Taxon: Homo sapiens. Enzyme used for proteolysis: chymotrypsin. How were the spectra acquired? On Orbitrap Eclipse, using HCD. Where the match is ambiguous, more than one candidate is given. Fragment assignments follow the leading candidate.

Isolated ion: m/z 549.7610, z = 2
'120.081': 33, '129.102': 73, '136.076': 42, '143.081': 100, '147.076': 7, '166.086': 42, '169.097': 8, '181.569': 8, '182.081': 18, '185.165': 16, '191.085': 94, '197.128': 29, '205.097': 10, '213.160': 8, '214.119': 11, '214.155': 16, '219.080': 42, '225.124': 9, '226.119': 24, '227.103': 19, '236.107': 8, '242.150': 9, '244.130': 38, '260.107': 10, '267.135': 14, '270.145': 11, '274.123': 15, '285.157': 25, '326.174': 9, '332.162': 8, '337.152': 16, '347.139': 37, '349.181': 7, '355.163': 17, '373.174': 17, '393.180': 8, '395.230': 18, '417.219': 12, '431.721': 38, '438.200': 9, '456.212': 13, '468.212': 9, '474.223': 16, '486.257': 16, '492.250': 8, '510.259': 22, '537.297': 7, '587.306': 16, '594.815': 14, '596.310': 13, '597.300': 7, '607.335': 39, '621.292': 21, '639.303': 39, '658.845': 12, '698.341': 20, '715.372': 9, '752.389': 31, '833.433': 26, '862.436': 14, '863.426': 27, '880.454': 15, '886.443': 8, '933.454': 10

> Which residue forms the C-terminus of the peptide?
Phenylalanine, F.

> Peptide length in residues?
9 residues in total.

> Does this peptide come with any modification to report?
None.

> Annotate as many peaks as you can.
y1 166.086; y2 267.135; y3 395.230; y4 510.259; y5 639.303; y6 752.389; y7 880.454; b2 219.080; b3 347.139; y4-H2O 492.250; y5-H2O 621.292; y7-H2O 862.436; y7-NH3 863.426; y7-H2O^2 431.721; a2 191.085; internal-EDK-H2O 355.163; internal-EDK 373.174; internal-EDKT 474.223; internal-IEDK 486.257; imm(F) 120.081

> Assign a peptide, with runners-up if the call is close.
{"SMQIEDKTF": "99%"}

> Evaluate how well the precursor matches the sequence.
A theoretical m/z of 549.7604 puts the error at +1.0 ppm.

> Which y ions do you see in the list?
y1, y2, y3, y4, y5, y6 and y7.